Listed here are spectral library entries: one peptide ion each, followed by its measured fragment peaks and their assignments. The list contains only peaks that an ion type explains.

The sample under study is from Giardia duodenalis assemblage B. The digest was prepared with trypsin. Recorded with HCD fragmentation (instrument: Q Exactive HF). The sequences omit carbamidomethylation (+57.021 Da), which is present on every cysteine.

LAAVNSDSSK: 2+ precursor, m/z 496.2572
mz=72.08, I=114, ann=V immonium
mz=84.08, I=168, ann=K-NH3 immonium
mz=86.10, I=999, ann=L/I immonium
mz=88.04, I=150, ann=D immonium
mz=129.10, I=174, ann=y1-H2O+
mz=130.09, I=55, ann=y1-NH3+
mz=143.12, I=189, ann=internal-AV-CO
mz=147.11, I=112, ann=y1+
mz=157.13, I=638, ann=a2+
mz=171.11, I=74, ann=internal-AV
mz=185.13, I=733, ann=b2+
mz=234.14, I=67, ann=y2+
mz=256.17, I=250, ann=b3+
mz=321.18, I=126, ann=y3+
mz=436.20, I=47, ann=y4+
mz=523.23, I=91, ann=y5+
mz=620.25, I=55, ann=y6-NH3+
mz=637.28, I=417, ann=y6+
mz=736.35, I=176, ann=y7+
mz=807.38, I=402, ann=y8+
mz=878.42, I=164, ann=y9+
Conf.: 0.99

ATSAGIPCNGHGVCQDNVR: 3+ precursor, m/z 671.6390
mz=145.10, I=87, ann=a2+
mz=155.08, I=60, ann=b2-H2O+
mz=173.09, I=79, ann=b2+
mz=175.12, I=65, ann=y1+
mz=216.10, I=80, ann=internal-SAG
mz=242.11, I=98, ann=b3-H2O+
mz=388.23, I=76, ann=y3+
mz=566.21, I=56, ann=internal-PCNGH
mz=708.30, I=53, ann=y12++
mz=747.82, I=68, ann=y13-H2O++
mz=748.31, I=121, ann=y13-NH3++
mz=756.82, I=999, ann=y13++
mz=791.35, I=68, ann=y6+
mz=813.37, I=37, ann=y14++
mz=841.88, I=82, ann=y15++
mz=877.40, I=36, ann=y16++
mz=920.91, I=63, ann=y17++
mz=947.44, I=143, ann=y8+
mz=1066.47, I=59, ann=b11+
mz=1067.46, I=120, ann=y9-NH3+
mz=1068.46, I=126, ann=y9-NH3+ isotope
mz=1141.52, I=41, ann=y10+
mz=1512.64, I=50, ann=y13+
Conf.: 0.99

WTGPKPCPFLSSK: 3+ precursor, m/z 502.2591
mz=127.09, I=230, ann=internal-GP-CO
mz=129.10, I=602, ann=y1-H2O+
mz=130.09, I=140, ann=y1-NH3+
mz=147.11, I=174, ann=y1+
mz=155.08, I=160, ann=internal-GP
mz=159.09, I=999, ann=W immonium
mz=201.12, I=88, ann=internal-LS
mz=226.15, I=386, ann=internal-PK
mz=234.14, I=145, ann=y2+
mz=258.09, I=138, ann=internal-PC
mz=260.14, I=111, ann=a2+
mz=283.18, I=131, ann=internal-GPK
mz=321.18, I=245, ann=y3+
mz=434.26, I=190, ann=y4+
mz=468.24, I=106, ann=y8++
mz=496.58, I=111, ann=prec-NH3+++
mz=580.81, I=99, ann=y10++
mz=609.32, I=417, ann=y11++
mz=659.85, I=563, ann=y12++
mz=678.38, I=412, ann=y6+
mz=935.47, I=723, ann=y8+
Conf.: 0.99

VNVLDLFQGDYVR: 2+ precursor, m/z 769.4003
mz=120.08, I=246, ann=F immonium
mz=136.08, I=127, ann=Y immonium
mz=175.12, I=167, ann=y1+
mz=185.16, I=57, ann=internal-VL-CO
mz=186.12, I=112, ann=a2+
mz=197.09, I=100, ann=b2-NH3+
mz=213.16, I=45, ann=internal-VL
mz=214.12, I=999, ann=b2+
mz=261.16, I=42, ann=internal-LF
mz=313.19, I=354, ann=b3+
mz=327.20, I=71, ann=internal-NVL
mz=328.19, I=78, ann=internal-VLD
mz=342.20, I=46, ann=internal-LDL
mz=437.25, I=123, ann=y3+
mz=442.23, I=47, ann=internal-NVLD
mz=609.30, I=194, ann=y5+
mz=737.36, I=193, ann=y6+
mz=884.42, I=389, ann=y7+
mz=997.51, I=237, ann=y8+
mz=1112.53, I=472, ann=y9+
mz=1225.62, I=324, ann=y10+
mz=1324.70, I=109, ann=y11+
Conf.: 0.99